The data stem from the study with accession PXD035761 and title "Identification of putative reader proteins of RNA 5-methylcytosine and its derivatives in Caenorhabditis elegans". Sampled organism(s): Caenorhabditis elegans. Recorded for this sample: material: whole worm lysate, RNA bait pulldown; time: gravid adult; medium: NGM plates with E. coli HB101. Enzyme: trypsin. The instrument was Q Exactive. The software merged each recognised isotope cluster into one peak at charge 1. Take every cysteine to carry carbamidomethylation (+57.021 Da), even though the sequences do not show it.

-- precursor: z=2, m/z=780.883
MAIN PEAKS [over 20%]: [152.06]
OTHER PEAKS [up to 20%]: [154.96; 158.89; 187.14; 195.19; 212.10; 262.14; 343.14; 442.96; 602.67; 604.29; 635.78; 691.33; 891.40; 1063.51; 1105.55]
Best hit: MPNITLAESPSGTN[+0.9840]K (0.90)
Formula: C65H109N17O25S | Calculated mass: 1559.7501 Da | Share of listed intensity explained: 26% | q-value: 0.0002 | From protein: Acetyl-CoA carboxylase (pod-2, H2L0M0)
Assigned peaks:
- y2, 262.14
- b3, 343.14
- y6, 604.29
- y7, 691.33
- y9, 891.40
- y11, 1105.55